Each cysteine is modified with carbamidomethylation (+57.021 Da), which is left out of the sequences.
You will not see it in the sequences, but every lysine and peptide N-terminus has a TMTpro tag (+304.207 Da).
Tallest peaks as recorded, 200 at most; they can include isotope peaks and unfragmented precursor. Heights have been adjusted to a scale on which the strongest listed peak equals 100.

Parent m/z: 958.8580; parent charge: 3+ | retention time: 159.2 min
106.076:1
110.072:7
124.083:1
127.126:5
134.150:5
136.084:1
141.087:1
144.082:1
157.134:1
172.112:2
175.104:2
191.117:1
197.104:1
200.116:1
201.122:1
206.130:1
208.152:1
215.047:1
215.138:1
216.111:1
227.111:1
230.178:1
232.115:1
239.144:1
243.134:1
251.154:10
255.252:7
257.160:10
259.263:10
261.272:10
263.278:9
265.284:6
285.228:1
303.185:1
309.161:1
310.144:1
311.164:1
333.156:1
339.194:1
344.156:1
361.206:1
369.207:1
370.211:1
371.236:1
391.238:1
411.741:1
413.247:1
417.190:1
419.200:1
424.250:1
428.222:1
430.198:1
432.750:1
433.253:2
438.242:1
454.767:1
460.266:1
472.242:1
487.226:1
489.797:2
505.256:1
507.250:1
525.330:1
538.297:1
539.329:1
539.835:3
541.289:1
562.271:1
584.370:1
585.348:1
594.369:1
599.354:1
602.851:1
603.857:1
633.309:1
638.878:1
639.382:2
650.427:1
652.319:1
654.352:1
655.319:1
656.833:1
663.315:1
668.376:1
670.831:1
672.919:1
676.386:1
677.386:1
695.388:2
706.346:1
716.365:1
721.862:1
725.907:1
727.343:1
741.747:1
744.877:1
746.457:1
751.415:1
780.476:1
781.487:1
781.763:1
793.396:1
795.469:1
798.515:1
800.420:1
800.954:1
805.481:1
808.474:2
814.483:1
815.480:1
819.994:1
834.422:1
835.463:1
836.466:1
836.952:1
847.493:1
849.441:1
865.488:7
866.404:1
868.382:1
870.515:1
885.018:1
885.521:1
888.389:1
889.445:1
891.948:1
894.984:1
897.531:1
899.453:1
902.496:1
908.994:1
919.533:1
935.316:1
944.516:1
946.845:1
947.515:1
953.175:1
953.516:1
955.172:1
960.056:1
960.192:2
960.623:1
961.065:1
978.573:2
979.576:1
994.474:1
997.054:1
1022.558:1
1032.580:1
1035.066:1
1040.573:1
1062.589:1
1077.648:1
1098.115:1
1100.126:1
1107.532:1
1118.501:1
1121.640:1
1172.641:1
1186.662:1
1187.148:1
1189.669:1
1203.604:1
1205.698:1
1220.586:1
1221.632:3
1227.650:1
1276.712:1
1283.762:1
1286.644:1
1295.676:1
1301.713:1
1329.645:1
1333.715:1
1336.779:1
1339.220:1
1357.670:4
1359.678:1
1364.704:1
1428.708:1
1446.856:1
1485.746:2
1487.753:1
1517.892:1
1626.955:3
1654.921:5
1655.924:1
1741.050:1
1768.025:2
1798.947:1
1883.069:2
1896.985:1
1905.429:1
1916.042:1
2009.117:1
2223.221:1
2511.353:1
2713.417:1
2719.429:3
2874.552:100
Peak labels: y4 505.26 | y5 652.32 | y9 1107.53 | y11 1357.67 | y12 1428.71 | y13 1485.75 | y16²⁺ 899.45 | y17 1896.99 | b4 695.39 | b5 808.47 | b6 865.49 | b7 978.57 | b8 1077.65 | b9 1205.70 | b12 1446.86 | b13 1517.89 | b14 1654.92 | b15 1768.03 | b18²⁺ 1062.59 | b19 2223.22 | y2-NH3 257.16 | y3-NH3 417.19 | y10-NH3 1203.60 | y11-NH3²⁺ 670.83 | y12-NH3²⁺ 706.35 | b4-H2O 677.39 | b6-H2O 847.49 | b17-NH3²⁺ 997.05 | a5 780.48 | precursor-NH3³⁺ 953.18 | precursor 2874.55 | imm(H) 110.07 | reporter ion 127.13 | reporter ion 134.15 | precursor-NH3³⁺+i 953.52 | b7+i 979.58 | b14+i 1655.92
Hits:
- STTTIGLVQALGAHLNQNVFACVR (90%)
Monoisotopic mass: 2873.5506 Da
Precursor mass error: +0.5 ppm
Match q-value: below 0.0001
Neutral mass: 2873.552 Da
Residues whose order the peaks leave open: S1-T4, A10-L11, N16-N18, A21-R24

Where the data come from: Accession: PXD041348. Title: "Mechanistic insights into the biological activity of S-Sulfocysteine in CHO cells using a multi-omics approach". In terms of species, the sample is from Cricetulus griseus. Sample details: run type: fraction series; strain: CHO-K1 GS; material: cells; extract: tryptic peptides, high pH reversed-phase fraction; fraction: fraction 4. Enzyme used for proteolysis: trypsin. Tandem mass spectra were obtained on timsTOF Pro.